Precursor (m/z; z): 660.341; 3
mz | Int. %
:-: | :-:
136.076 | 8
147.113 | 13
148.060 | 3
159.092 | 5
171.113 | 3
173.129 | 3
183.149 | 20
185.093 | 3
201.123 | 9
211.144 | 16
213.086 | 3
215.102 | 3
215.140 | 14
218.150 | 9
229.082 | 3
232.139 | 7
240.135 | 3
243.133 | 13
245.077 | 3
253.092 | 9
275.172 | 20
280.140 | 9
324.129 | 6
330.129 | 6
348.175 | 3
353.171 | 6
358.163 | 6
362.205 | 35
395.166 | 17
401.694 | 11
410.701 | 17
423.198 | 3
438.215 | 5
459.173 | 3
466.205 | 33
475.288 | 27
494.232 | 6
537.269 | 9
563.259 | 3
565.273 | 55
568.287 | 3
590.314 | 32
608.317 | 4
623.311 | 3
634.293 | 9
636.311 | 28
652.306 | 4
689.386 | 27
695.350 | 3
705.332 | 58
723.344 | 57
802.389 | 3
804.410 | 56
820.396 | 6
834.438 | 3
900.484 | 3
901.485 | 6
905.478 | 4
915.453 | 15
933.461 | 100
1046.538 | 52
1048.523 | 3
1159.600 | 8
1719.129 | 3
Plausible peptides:
1. AAHDAVASPLLEDVDLSGAK (firm, 99%)
Formula: C85H139N23O31 | Explained intensity: 76% | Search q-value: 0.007 | Precursor neutral mass: 1978.001 Da | Peptide ends: one end was not made by the enzyme | Order not shown by the fragments: A1-H3, L11-E12
Peak assignments: y1 = 147.113 | int AV = 171.113 | int PL-CO = 183.149 | int SP = 185.093 | y2-NH3 = 201.123 | int PL = 211.144 | int DV = 215.102 | int LE-CO = 215.140 | y2 = 218.150 | int LE = 243.133 | int ED = 245.077 | int HD = 253.092 | y3 = 275.172 | b3 = 280.140 | int AHD = 324.129 | int DVD = 330.129 | b8-H2O 2+ = 353.171 | int LED = 358.163 | y4 = 362.205 | b4 = 395.166 | b9-H2O 2+ = 401.694 | b9 2+ = 410.701 | int HDAV = 423.198 | int EDVD = 459.173 | b5 = 466.205 | y5 = 475.288 | b6 = 565.273 | y6 = 590.314 | a7 = 608.317 | b7 = 636.311 | y7 = 689.386 | b14 2+ = 695.350 | b8-H2O = 705.332 | b8 = 723.344 | b9-H2O = 802.389 | y8 = 804.410 | b9 = 820.396 | y10 = 1046.538

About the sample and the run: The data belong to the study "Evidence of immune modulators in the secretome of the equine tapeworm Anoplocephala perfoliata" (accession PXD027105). The sample: organism: Anoplocephala perfoliata; material: excretory-secretory products (culture supernatant of adult worms); medium: supplemented DMEM; time: 5 h in vitro maintenance. Protein digestion was performed with trypsin. Instrument: Q Exactive HF.